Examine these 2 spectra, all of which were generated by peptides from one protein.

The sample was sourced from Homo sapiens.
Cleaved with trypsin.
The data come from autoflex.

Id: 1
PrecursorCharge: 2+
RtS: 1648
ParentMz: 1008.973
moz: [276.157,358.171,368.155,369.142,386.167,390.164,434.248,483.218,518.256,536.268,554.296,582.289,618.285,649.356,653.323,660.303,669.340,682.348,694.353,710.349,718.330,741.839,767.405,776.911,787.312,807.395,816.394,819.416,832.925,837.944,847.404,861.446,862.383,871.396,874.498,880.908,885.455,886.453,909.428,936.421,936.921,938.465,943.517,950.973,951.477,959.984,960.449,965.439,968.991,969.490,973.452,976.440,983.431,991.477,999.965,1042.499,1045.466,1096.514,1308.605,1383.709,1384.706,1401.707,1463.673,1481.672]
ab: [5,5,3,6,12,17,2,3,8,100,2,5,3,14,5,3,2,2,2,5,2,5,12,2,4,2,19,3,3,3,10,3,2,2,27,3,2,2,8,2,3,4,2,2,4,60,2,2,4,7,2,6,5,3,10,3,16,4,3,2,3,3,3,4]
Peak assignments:
  276.157 y2
  536.268 y4
  649.356 y5
  874.498 y7
  718.330 y12++
  816.394 y14++
  880.908 y15++
  909.428 y16++
  973.452 y17++
  386.167 b4
  483.218 b5
  582.289 b6
  653.323 b7
  710.349 b8
  847.404 b9
  976.440 b10
  1481.672 b14
  871.396 b16++
  518.256 y4-H2O
  943.517 y8-H3PO4
  669.340 y12-H3PO4++
  767.405 y14-H3PO4++
  807.395 y14-H2O++
  368.155 b4-H2O
  369.142 b4-NH3
  1045.466 b11-H3PO4
  1383.709 b14-H3PO4
  1463.673 b14-H2O
  862.383 b16-H2O++
  358.171 a4
  682.348 a8
  959.984 p-H3PO4++
  999.965 p-H2O++
  390.164 int(PYE)
  1384.706 b14-H3PO4 isotope
Suggested sequence: AQGEPVAGHES[Phospho]PKIPYEK
Est. probability: 99%
Not ruled out: none found

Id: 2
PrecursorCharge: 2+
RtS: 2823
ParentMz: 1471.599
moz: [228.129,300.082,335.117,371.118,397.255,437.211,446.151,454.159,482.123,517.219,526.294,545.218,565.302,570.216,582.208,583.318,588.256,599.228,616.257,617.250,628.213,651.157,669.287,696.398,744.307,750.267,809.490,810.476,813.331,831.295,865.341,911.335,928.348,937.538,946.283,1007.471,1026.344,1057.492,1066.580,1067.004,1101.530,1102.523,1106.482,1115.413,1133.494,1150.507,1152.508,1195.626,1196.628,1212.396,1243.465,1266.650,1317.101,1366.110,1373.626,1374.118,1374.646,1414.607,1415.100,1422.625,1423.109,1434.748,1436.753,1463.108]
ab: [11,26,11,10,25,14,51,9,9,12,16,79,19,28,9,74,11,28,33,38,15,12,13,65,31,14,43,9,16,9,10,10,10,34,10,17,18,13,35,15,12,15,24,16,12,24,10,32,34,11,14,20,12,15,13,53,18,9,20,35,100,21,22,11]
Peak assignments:
  397.255 y3
  526.294 y4
  583.318 y5
  696.398 y6
  809.490 y7
  937.538 y8
  1066.580 y9
  1195.626 y10
  1266.650 y11
  1434.748 y13
  446.151 b4
  545.218 b5
  616.257 b6
  744.307 b7
  1026.344 b9
  1212.396 b11
  565.302 y5-H2O
  1150.507 y21-H3PO4++
  300.082 b3-H2O
  599.228 b6-NH3
  813.331 b8-H3PO4
  928.348 b9-H3PO4
  1243.465 b12-H3PO4
  517.219 a5
  588.256 a6
  1422.625 p-H3PO4++
  437.211 int(LGEH)
  482.123 int(AQS[Phospho]D)
  1196.628 y10 isotope
Suggested sequence: DSDQVAQS[Phospho]DGEES[Phospho]PAAEEQLLGEHIK
Est. probability: 99%
Not ruled out: none found

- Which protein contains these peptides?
  Protein transport protein Sec31A (SEC31A, O94979).

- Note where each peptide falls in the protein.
  DSDQVAQSDGEESPAAEEQLLGEHIK (520-545), AQGEPVAGHESPKIPYEK (789-806).

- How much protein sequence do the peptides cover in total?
  Covered residues: 44/1220 (4%).